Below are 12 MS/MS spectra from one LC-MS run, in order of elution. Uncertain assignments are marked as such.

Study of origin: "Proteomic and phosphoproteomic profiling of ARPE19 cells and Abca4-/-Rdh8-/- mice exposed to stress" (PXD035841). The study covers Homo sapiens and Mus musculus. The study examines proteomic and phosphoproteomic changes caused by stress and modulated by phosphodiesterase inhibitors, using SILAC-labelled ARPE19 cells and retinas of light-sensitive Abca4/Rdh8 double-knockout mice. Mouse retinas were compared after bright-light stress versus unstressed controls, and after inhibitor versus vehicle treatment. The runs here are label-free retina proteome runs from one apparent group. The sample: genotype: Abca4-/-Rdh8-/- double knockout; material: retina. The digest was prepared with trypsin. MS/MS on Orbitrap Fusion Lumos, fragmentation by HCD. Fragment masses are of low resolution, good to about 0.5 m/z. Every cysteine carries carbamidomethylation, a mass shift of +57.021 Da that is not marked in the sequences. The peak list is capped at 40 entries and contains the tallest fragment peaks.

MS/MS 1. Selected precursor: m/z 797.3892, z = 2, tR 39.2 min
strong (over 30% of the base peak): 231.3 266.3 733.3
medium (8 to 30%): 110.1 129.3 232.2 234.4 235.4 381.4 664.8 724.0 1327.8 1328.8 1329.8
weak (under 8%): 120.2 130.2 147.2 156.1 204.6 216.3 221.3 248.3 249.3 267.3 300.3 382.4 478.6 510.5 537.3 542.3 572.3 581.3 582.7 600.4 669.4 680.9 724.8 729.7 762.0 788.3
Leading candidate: KHPDSSVNFAEFSK with an M+1 precursor (0.80); KHPDSSVN[+0.9840]FAEFSK (0.05)
Deamidation and a 13C precursor both add about 1 Da.
Ions assigned (best match): 110.1 -> immonium H, 120.2 -> immonium F, 129.3 -> y1-H2O, 147.2 -> y1, 216.3 -> y2-H2O, 234.4 -> y2, 248.3 -> b2-H2O, 249.3 -> b2-NH3, 266.3 -> b2, 381.4 -> y3, 382.4 -> y3 M+1, 478.6 -> b4, 510.5 -> y4, 664.8 -> y12²⁺, 724.0 -> b13²⁺ or y13-H2O²⁺, 733.3 -> y13²⁺, 1327.8 -> y12, 1328.8 -> y12 M+1

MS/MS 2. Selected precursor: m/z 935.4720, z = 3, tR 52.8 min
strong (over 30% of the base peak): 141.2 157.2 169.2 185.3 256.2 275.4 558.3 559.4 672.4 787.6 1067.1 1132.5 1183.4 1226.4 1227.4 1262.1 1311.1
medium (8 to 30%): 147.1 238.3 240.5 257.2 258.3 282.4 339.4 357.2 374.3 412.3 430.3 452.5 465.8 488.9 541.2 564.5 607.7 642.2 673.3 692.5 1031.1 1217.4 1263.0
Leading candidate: LAPASTMASQRPVSSTGIN[+0.9840]FDNPSVQK (0.45); LAPASTMASQ[+0.9840]RPVSSTGINFDNPSVQK (0.25); LAPASTMASQRPVSSTGINFDN[+0.9840]PSVQK (0.15); LAPASTMASQRPVSSTGINFDNPSVQK with an M+1 precursor (0.05)
Protein match: Nuclear receptor coactivator 5 (Ncoa5, Q91W39)
Ions assigned (best match): 147.1 -> y1, 157.2 -> a2, 185.3 -> b2, 275.4 -> y2, 282.4 -> b3, 357.2 -> y3-NH3, 374.3 -> y3, 412.3 -> a5, 558.3 -> y5, 672.4 -> y6 or b7, 787.6 -> y7, 1067.1 -> y20²⁺ or b21²⁺, 1132.5 -> y21²⁺, 1183.4 -> y22²⁺, 1262.1 -> y24²⁺, 1311.1 -> y25²⁺

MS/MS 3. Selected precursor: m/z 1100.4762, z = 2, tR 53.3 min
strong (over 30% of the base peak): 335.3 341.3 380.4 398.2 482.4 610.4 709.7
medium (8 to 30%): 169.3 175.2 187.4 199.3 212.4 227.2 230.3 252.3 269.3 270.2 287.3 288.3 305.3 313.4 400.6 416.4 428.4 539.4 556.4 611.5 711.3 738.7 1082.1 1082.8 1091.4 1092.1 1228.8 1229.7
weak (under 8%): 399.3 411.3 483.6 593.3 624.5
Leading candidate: EGTQPENSQFDQEVQFCR with an M+1 precursor (0.95)
PTMs: only the fixed ones
Residues whose order the peaks leave open: E1-G2, T3-Q4, P5-Q9, F10-E13
Ions assigned: 169.3 -> b2-H2O, 175.2 -> y1, 187.4 -> b2, 335.3 -> y2, 398.2 -> b4-H2O, 416.4 -> b4, 482.4 -> y3, 483.6 -> y3 M+1, 593.3 -> y4-NH3, 610.4 -> y4, 611.5 -> y4 M+1, 624.5 -> b6-H2O, 709.7 -> y5, 1091.4 -> parent-H2O²⁺, 1228.8 -> y9, 1229.7 -> y9 M+1

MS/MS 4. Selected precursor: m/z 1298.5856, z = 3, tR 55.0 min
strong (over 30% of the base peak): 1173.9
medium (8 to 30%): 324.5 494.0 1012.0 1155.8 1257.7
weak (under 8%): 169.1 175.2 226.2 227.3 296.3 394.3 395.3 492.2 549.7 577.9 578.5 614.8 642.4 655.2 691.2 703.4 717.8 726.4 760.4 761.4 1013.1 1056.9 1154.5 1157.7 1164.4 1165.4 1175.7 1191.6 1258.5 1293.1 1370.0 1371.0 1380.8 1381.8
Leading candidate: no reliable match

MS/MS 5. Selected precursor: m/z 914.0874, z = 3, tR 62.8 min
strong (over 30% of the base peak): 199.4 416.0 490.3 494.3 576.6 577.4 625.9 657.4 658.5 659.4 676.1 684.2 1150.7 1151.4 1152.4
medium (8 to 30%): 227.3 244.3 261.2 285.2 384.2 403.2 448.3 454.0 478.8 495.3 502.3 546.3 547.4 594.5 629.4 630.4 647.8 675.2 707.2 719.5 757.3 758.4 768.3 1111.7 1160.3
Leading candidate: SSSCGDAELLGQATLPVGS[+79.9663]PSRPMSR (0.75); SSSCGDAELLGQATLPVGSPS[+79.9663]RPMSR (0.05)
Positional isomers that this scan does not fully resolve.
Ions assigned (best match): 416.0 -> y7²⁺, 490.3 -> y4, 625.9 -> y11²⁺, 629.4 -> y5-NH3, 719.5 -> y14-H3PO4²⁺, 768.3 -> y14²⁺, 1160.3 -> y22²⁺

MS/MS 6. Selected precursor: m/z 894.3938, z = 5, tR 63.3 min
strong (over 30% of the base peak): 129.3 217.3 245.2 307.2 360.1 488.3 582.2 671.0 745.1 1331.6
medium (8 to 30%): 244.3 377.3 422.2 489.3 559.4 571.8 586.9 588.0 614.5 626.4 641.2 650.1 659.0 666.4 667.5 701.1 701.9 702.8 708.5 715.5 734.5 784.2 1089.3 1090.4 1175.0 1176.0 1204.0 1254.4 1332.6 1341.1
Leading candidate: GVSLSNHHFYEESKPFTCLDGTATIPFDQVNDDYCDCK with an M+1 precursor (0.75); GVSLSNHHFYEESKPFTCLDGTATIPFDQVN[+0.9840]DDYCDCK (0.05)
Ions assigned (best match): 129.3 -> a2 or y1-H2O, 244.3 -> b3, 307.2 -> y2, 422.2 -> y3, 488.3 -> y7²⁺, 571.8 -> b10²⁺, 582.2 -> y4, 659.0 -> y10²⁺, 667.5 -> a7, 701.1 -> b12²⁺, 745.1 -> y5, 1089.3 -> y8, 1175.0 -> b20²⁺, 1204.0 -> b21²⁺, 1254.4 -> b22²⁺ or y21²⁺

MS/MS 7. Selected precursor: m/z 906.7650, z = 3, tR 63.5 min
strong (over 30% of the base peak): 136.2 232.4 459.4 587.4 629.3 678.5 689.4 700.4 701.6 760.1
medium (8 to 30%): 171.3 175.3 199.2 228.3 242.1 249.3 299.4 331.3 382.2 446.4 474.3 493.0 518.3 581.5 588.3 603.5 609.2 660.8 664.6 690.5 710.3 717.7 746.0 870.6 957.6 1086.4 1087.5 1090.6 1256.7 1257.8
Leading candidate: VVN[+0.9840]DDCTHEADVYIESGIIQQVGR (0.65); VVNDDCTHEADVYIESGIIQQVGR with an M+1 precursor (0.20)
Deamidation and a 13C precursor both add about 1 Da.
Protein match: Dihydropyrimidinase-related protein 5 (Dpysl5, Q9EQF6)
Ions assigned (best match): 136.2 -> immonium Y, 171.3 -> a2, 175.3 -> y1, 199.2 -> b2, 232.4 -> y2, 331.3 -> y3, 459.4 -> y4, 587.4 -> y5, 588.3 -> y5 M+1, 629.3 -> b11²⁺, 678.5 -> b12²⁺, 700.4 -> y6, 701.6 -> y6 M+1, 760.1 -> b13²⁺, 870.6 -> y8, 957.6 -> y9 or y17²⁺

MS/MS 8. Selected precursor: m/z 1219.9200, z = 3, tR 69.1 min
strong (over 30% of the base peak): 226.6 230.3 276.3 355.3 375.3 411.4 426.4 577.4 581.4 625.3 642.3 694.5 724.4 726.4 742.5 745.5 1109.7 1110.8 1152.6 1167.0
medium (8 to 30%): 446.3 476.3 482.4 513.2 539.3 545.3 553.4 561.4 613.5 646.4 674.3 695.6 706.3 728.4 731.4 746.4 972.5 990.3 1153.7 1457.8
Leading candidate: FQVAVEAPPTDAVLPQEAPADTQEPEPTDTTTYK with an M+1 precursor (0.50); FQVAVEAPPTDAVLPQEAPADTQ[+0.9840]EPEPTDTTTYK (0.20); FQVAVEAPPTDAVLPQ[+0.9840]EAPADTQEPEPTDTTTYK (0.15)
Protein match: NADH dehydrogenase (Ubiquinone) flavoprotein 3 (Ndufv3, Q91WP8)
Ions assigned (best match): 276.3 -> b2, 375.3 -> b3, 411.4 -> y3, 446.3 -> b4, 545.3 -> b5, 613.5 -> y5, 646.4 -> a6, 674.3 -> b6, 728.4 -> y6, 745.5 -> b7, 746.4 -> b7 M+1, 972.5 -> b19-H2O²⁺ or b19-NH3²⁺, 1152.6 -> y10, 1153.7 -> y10 M+1, 1167.0 -> y21²⁺

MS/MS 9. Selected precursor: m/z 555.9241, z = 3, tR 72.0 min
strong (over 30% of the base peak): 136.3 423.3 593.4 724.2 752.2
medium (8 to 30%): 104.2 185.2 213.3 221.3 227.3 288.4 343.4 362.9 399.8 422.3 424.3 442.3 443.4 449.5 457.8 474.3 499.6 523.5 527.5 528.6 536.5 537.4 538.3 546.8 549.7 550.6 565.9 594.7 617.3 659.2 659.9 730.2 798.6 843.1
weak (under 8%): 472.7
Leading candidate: YGQEDIDVMGLTFR and a sodium ion in place of a proton (+21.982 Da), position not fixed by the fragments (0.90)
Protein match: S-arrestin (Sag, P20443)
Ions assigned: 104.2 -> immonium M, 136.3 -> immonium Y, 221.3 -> b2, 362.9 -> y6²⁺, 422.3 -> b7²⁺, 423.3 -> y3, 424.3 -> y3 M+1, 472.7 -> y8-NH3²⁺, 536.5 -> y4, 537.4 -> b9²⁺ or y9²⁺, 565.9 -> b10²⁺, 593.4 -> y5, 752.2 -> y13²⁺

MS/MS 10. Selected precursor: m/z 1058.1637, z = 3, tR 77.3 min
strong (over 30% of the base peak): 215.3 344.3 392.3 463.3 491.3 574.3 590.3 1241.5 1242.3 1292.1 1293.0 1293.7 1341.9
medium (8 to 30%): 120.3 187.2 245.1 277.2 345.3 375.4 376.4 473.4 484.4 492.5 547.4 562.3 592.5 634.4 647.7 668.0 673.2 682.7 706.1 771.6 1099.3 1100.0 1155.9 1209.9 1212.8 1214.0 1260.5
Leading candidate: VDEFVTGNLSFDQIN[+0.9840]QAFDLM[+15.9949]HSGDSIR (0.30); VDEFVTGNLSFDQ[+0.9840]INQAFDLM[+15.9949]HSGDSIR (0.20); VDEFVTGNLSFDQINQ[+0.9840]AFDLM[+15.9949]HSGDSIR (0.20); VDEFVTGN[+0.9840]LSFDQINQAFDLM[+15.9949]HSGDSIR (0.10)
Positional isomers that this scan does not fully resolve.
Protein match: Alcohol dehydrogenase class-3 (Adh5, P28474)
Ions assigned (best match): 120.3 -> immonium F, 187.2 -> a2, 215.3 -> b2, 344.3 -> b3, 375.4 -> y3, 463.3 -> a4, 473.4 -> y4-NH3 or b4-H2O, 491.3 -> b4, 547.4 -> y5, 562.3 -> a5, 590.3 -> b5, 634.4 -> y6, 647.7 -> y11²⁺, 771.6 -> y7, 1155.9 -> y20²⁺, 1209.9 -> b11, 1241.5 -> y22²⁺, 1292.1 -> y23²⁺, 1293.7 -> y11, 1341.9 -> y24²⁺

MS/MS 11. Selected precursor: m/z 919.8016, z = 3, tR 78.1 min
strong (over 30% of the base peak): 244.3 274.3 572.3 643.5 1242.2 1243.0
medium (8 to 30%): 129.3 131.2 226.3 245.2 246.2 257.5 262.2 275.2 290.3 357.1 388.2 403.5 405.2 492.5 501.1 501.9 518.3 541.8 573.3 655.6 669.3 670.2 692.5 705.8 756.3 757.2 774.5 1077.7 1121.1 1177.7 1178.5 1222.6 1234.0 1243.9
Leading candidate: ICEDSAEILDSDVLDRPLNIMIPK with an M+1 precursor (0.85)
PTMs: only the fixed ones
Residues whose order the peaks leave open: I1-C2, S5-V13, L14-D15, R16-I22, P23-K24
Ions assigned: 129.3 -> y1-H2O, 226.3 -> y2-H2O, 244.3 -> y2, 246.2 -> a2, 274.3 -> b2, 403.5 -> b3 or b7²⁺, 518.3 -> b4, 541.8 -> y9²⁺, 655.6 -> y11²⁺, 1177.7 -> y21²⁺, 1242.2 -> y22²⁺

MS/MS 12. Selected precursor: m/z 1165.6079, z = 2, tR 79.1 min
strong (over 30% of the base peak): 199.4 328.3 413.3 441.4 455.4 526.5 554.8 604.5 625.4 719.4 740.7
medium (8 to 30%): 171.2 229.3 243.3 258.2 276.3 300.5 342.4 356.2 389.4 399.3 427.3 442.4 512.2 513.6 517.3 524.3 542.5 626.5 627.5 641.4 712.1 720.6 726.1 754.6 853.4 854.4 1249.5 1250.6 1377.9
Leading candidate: VVELLADIVQNSSLEDSQIEK with an M+1 precursor (0.85)
PTMs: none
Protein match: Cytochrome b-c1 complex subunit 1, mitochondrial (Uqcrc1, Q9CZ13)
Residues whose order the peaks leave open: L5-A6, I8-V9, N11-E15, E20-K21
Ions assigned: 171.2 -> a2, 199.4 -> b2, 258.2 -> y2-H2O, 276.3 -> y2, 300.5 -> a3, 328.3 -> b3, 389.4 -> y3, 441.4 -> b4, 442.4 -> b4 M+1, 517.3 -> y4, 526.5 -> a5, 604.5 -> y5, 625.4 -> b6, 626.5 -> b6 M+1, 719.4 -> y6, 720.6 -> y6 M+1, 740.7 -> b7, 853.4 -> b8 or y15²⁺, 1249.5 -> y11, 1250.6 -> y11 M+1, 1377.9 -> y12